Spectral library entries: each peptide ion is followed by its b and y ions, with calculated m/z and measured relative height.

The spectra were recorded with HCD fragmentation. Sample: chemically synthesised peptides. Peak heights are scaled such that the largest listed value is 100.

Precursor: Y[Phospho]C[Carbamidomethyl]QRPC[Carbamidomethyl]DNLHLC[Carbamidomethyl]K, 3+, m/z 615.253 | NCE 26
	1060.338, 14 b7
	849.323, 19 b12²⁺
	800.861, 16 y12²⁺
	769.307, 14 b11²⁺
	720.845, 100 y11²⁺
	688.227, 39 b4
	656.816, 54 y10²⁺
	644.236, 16 b9²⁺
	578.766, 46 y9²⁺
	557.286, 42 y4
	420.228, 20 y3
	404.068, 12 b2
	392.710, 21 y6²⁺
	307.143, 16 y2
	147.113, 20 y1

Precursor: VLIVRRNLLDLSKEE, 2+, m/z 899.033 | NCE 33
	1216.653, 2 y10
	1192.752, 5 b10
	1077.725, 1 b9
	825.507, 14 b14²⁺
	792.957, 1 y13²⁺
	760.985, 18 b13²⁺
	737.514, 2 b6
	736.415, 1 y12²⁺
	720.341, 2 y6
	696.938, 2 b12²⁺
	653.422, 4 b11²⁺
	605.314, 7 y5
	596.880, 100 b10²⁺
	581.413, 1 b5
	539.366, 2 b9²⁺
	492.230, 4 y4
	405.198, 5 y3
	326.244, 2 b3
	213.160, 5 b2

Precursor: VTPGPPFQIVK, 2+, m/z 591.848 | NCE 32
	982.572, 34 y9
	885.519, 44 y8
	828.498, 35 y7
	731.445, 32 y6
	634.392, 3 y5
	542.313, 5 y10²⁺
	491.790, 74 y9²⁺
	487.324, 2 y4
	443.263, 4 y8²⁺
	414.753, 100 y7²⁺
	366.226, 4 y6²⁺
	359.265, 2 y3
	246.181, 5 y2
	201.123, 13 b2
	147.113, 9 y1

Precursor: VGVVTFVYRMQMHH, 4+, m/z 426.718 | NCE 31
	1002.440, 2 y7
	724.850, 7 y11²⁺
	683.275, 2 y5
	675.316, 15 y10²⁺
	624.792, 22 y9²⁺
	603.350, 2 b6
	551.258, 39 y8²⁺
	501.723, 49 y7²⁺
	456.282, 4 b5
	424.176, 3 y3
	420.192, 4 y6²⁺
	355.234, 5 b4
	293.136, 5 y2
	256.166, 24 b3
	157.097, 11 b2
	156.077, 100 y1

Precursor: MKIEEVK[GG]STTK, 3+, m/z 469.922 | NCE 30
	1148.616, 4 y9
	1035.532, 22 y8
	906.489, 24 y7
	777.446, 13 y6
	730.380, 22 b6
	678.378, 66 y5
	638.859, 61 y10²⁺
	631.312, 34 b5
	574.812, 16 y9²⁺
	502.269, 8 b4
	436.240, 100 y4
	389.227, 14 y6²⁺
	373.227, 17 b3
	349.208, 18 y3
	339.693, 12 y5²⁺
	316.160, 5 b5²⁺
	260.143, 30 b2
	248.160, 23 y2
	147.113, 25 y1

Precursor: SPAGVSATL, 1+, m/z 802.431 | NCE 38
	570.288, 2 b7
	499.251, 4 b6
	412.219, 25 b5
	313.151, 100 b4
	256.129, 39 b3
	233.150, 12 y2
	185.092, 34 b2
	132.102, 1 y1

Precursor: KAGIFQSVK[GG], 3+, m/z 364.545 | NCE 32
	831.472, 1 b8
	732.404, 3 b7
	645.372, 5 b6
	517.313, 28 b5
	447.256, 4 y3
	370.245, 71 b4
	360.224, 16 y2
	261.156, 100 y1
	257.161, 7 b3
	200.139, 4 b2
	180.616, 1 y2²⁺

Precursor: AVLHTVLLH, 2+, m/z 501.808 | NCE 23
	847.540, 49 b8
	832.504, 24 y7
	734.456, 27 b7
	719.420, 39 y6
	621.372, 11 b6
	582.361, 38 y5
	522.303, 9 b5
	481.313, 9 y4
	466.290, 13 y8²⁺
	421.256, 21 b4
	416.756, 100 y7²⁺
	382.245, 8 y3
	360.214, 56 y6²⁺
	284.197, 9 b3
	269.161, 13 y2
	171.113, 20 b2
	156.077, 89 y1

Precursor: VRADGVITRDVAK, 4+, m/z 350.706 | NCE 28
	802.478, 3 y7
	689.394, 12 y6
	598.331, 18 b6
	588.346, 29 y5
	542.299, 5 b10²⁺
	537.301, 2 y10²⁺
	499.262, 100 b5
	479.788, 6 y9²⁺
	451.277, 5 y8²⁺
	442.241, 26 b4
	434.249, 10 y12³⁺
	432.245, 2 y4
	401.743, 96 y7²⁺
	345.201, 54 y6²⁺
	327.214, 3 b3
	317.218, 13 y3
	294.677, 1 y5²⁺
	268.164, 5 y7³⁺
	256.177, 7 b2
	250.135, 2 b5²⁺
	221.624, 2 b4²⁺
	218.150, 9 y2
	147.113, 31 y1

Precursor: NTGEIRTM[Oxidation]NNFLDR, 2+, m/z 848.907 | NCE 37
	1147.516, 3 b10
	1026.467, 3 y8
	919.430, 8 b8
	778.384, 15 y6
	772.395, 3 b7
	671.347, 10 b6
	664.341, 8 y5
	648.330, 8 y10²⁺
	550.298, 8 y4
	515.246, 5 b5
	403.230, 5 y3
	402.162, 15 b4
	290.146, 8 y2
	273.119, 15 b3
	216.098, 26 b2
	175.119, 100 y1

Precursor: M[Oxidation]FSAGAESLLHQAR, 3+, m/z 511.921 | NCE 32
	1081.575, 10 y10
	1024.553, 3 y9
	953.516, 19 y8
	824.474, 36 y7
	737.442, 18 y6
	693.860, 8 y13²⁺
	624.358, 57 y5
	620.326, 41 y12²⁺
	576.810, 35 y11²⁺
	541.291, 50 y10²⁺
	511.274, 100 y4
	477.262, 17 y8²⁺
	412.741, 17 y7²⁺
	382.143, 8 b3
	374.215, 38 y3
	369.224, 4 y6²⁺
	312.682, 13 y5²⁺
	295.111, 33 b2
	256.140, 25 y4²⁺
	246.156, 13 y2
	175.119, 18 y1

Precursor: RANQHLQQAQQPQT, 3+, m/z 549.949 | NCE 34
	1175.603, 6 b10
	1047.544, 9 b9
	976.507, 5 b8
	848.449, 19 b7
	720.390, 26 b6
	652.334, 36 b11²⁺
	607.306, 27 b5
	588.305, 77 b10²⁺
	524.276, 100 b9²⁺
	488.757, 100 b8²⁺
	473.235, 2 y4
	470.247, 12 b4
	424.728, 52 b7²⁺
	360.699, 11 b6²⁺
	345.177, 38 y3
	342.188, 2 b3
	304.157, 17 b5²⁺
	248.124, 5 y2
	228.146, 1 b2
	120.066, 9 y1